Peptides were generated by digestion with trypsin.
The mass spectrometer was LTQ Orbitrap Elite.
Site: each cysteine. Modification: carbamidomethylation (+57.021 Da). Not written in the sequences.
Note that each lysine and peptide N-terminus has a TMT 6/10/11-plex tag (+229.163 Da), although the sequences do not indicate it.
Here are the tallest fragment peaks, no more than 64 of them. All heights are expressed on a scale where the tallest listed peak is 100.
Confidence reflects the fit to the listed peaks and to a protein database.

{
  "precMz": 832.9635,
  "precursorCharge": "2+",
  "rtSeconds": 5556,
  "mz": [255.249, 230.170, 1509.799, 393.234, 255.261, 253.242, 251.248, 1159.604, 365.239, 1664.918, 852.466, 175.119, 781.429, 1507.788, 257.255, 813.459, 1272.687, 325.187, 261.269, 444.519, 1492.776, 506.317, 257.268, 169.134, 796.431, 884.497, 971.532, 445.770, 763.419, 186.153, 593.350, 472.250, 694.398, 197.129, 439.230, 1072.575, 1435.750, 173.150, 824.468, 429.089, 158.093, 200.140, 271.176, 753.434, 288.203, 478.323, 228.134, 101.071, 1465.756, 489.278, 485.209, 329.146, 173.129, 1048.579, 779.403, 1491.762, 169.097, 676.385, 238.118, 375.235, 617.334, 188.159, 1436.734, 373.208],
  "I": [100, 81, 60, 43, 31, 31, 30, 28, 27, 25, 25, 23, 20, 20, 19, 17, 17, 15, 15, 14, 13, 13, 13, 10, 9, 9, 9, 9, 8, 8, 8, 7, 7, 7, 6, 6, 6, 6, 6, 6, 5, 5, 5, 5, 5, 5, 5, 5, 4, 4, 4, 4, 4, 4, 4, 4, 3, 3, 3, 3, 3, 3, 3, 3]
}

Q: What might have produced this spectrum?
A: YISTSAPVQNSLR
Assignment confidence: secure, 99%

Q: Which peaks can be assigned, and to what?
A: y1 +R (175.119); y2 +L (288.203); y3 +S (375.235); y4 +N (489.278); y5 +Q (617.334); y7 +PV (813.459); y8 +A (884.497); y9 +S (971.532); y10 +T (1072.575); y11 +S (1159.604); y12 +I (1272.687); b1 +Y (393.234); b2 +I (506.317); b3 +S (593.350); b4 +T (694.398); b5 +S (781.429); b6 +A (852.466); b8 +PV (1048.579); y1-NH3 (158.093); y2-NH3 (271.176); y4-NH3 (472.250); y7-NH3 (796.431); b4-H2O (676.385); b5-H2O (763.419); a1 (365.239); a2 (478.323); a5 (753.434); a6 (824.468); parent (1664.918); int(PVQ) (325.187); int(PVQN) (439.230); imm. Q (101.071); whole tag (230.170)

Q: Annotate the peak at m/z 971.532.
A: The signal at m/z 971.532 corresponds to y9, namely the last 9 residues (SAPVQNSLR), charge 1+.